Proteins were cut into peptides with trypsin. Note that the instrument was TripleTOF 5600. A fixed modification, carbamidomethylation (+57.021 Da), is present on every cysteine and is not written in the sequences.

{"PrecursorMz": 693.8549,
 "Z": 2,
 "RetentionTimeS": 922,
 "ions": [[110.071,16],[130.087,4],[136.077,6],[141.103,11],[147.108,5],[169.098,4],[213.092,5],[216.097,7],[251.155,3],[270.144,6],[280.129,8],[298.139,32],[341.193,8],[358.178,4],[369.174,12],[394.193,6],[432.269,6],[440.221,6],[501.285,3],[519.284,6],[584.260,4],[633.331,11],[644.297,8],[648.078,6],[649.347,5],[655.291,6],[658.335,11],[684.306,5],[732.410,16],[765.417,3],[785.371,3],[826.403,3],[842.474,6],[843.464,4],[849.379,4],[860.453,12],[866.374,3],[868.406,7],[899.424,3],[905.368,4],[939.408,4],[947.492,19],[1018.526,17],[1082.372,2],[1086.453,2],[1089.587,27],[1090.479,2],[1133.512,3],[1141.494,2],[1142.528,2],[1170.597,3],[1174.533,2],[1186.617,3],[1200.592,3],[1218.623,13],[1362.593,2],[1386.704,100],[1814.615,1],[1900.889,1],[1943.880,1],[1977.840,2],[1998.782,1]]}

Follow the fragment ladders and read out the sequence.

The precursor has m/z 693.8549 and charge 2+, which gives a neutral mass of 1385.695 Da.

y ions in order from the C-terminus, measured from water plus a proton (19.018):
y ion 432.269: +413.251 = an unassigned stretch
y ion 519.284: +87.015 = S
y ion 633.331: +114.047 = N
y ion 732.410: +99.079 = V
y ion 860.453: +128.043 = Q
y ion 947.492: +87.039 = S
y ion 1018.526: +71.034 = A
y ion 1218.623: +200.097 = perhaps A + E, or L/I + S, or T + V (order unknown)
How far from the last y ion to MH+? 168.08 = perhaps A + P (order unknown)

b series | from N-terminus | start H+ (1.007):
b2 169.098: +168.091 = perhaps A + P (order unknown)
b3 298.139: +129.041 = E
b4 369.174: +71.035 = A
b5 440.221: +71.047 = A
b ion 868.406: +428.185 = an unassigned stretch

The steps fix {168.091}EAASQVNS{413.251}, where a mass stands for residues that they leave open.

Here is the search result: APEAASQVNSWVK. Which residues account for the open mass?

168.091: AP, 168.090 by calculation
413.251: WVK, 413.243 by calculation
Peptide mass: 1385.694 Da (calculated).

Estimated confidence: 99%
Ions assigned: y3 at 432.269, y4 at 519.284, y5 at 633.331, y6 at 732.410, y7 at 860.453, y8 at 947.492, y9 at 1018.526, y10 at 1089.587, y11 at 1218.623, y12^2 at 658.335, b2 at 169.098, b3 at 298.139, b4 at 369.174, b5 at 440.221, b9 at 868.406, y1-17 at 130.087, y4-18 at 501.285, y11-18 at 1200.592, b3-18 at 280.129, a2 at 141.103, a3 at 270.144, parent at 1386.704, internal SQ at 216.097